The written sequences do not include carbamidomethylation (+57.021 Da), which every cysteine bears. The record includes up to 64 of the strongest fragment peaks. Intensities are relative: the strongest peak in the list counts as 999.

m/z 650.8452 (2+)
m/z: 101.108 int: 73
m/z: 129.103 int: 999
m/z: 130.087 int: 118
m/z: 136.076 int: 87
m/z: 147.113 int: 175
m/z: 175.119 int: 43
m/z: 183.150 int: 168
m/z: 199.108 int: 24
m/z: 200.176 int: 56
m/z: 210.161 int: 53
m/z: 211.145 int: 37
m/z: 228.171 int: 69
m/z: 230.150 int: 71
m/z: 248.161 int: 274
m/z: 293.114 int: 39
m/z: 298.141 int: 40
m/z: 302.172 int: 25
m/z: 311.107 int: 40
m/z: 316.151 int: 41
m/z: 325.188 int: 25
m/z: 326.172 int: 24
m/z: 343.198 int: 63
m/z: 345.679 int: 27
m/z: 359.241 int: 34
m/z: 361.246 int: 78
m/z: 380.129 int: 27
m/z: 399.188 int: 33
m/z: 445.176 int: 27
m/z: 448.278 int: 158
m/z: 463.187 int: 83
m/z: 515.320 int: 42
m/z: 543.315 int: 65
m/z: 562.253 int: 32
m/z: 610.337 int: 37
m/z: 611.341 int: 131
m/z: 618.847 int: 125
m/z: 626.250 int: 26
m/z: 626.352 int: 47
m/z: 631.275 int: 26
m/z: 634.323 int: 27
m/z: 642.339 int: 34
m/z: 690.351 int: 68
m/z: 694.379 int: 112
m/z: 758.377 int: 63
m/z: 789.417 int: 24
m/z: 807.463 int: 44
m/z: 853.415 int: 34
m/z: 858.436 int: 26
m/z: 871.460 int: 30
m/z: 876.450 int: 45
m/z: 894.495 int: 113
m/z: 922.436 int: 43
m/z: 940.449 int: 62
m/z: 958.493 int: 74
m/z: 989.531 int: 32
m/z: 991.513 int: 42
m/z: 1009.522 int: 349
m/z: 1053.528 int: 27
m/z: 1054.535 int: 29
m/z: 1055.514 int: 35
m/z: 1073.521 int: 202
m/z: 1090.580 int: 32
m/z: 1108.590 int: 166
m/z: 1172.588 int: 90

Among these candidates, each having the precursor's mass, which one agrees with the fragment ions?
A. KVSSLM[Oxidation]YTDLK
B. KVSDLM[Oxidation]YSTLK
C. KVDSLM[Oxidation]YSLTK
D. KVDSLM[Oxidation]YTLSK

Candidate C.

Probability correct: 99%
Peak identities: 101.108 -> a1, 129.103 -> y1-H2O, 130.087 -> y1-NH3, 136.076 -> Y immonium, 147.113 -> y1, 200.176 -> a2, 210.161 -> b2-H2O, 211.145 -> b2-NH3, 228.171 -> b2, 230.150 -> y2-H2O, 248.161 -> y2, 298.141 -> internal DSL-H2O, 302.172 -> internal SLT, 311.107 -> internal M[Oxidation]Y, 316.151 -> internal DSL, 325.188 -> b3-H2O, 326.172 -> b3-NH3, 343.198 -> b3, 345.679 -> b6++, 361.246 -> y3, 448.278 -> y4, 463.187 -> internal DSLM[Oxidation], 515.320 -> a5, 543.315 -> b5, 611.341 -> y5, 618.847 -> precursor-CH4SO++, 626.352 -> b6-CH4SO, 642.339 -> precursor-NH3++, 690.351 -> b6, 694.379 -> y6-CH4SO, 758.377 -> y6, 789.417 -> b7-CH4SO, 807.463 -> y7-CH4SO, 853.415 -> b7, 871.460 -> y7, 876.450 -> b8-CH4SO, 894.495 -> y8-CH4SO, 922.436 -> b8-H2O, 940.449 -> b8, 958.493 -> y8, 989.531 -> b9-CH4SO, 1009.522 -> y9-CH4SO, 1053.528 -> b9, 1054.535 -> b9 isotope, 1055.514 -> y9-H2O, 1073.521 -> y9, 1090.580 -> b10-CH4SO, 1108.590 -> y10-CH4SO, 1172.588 -> y10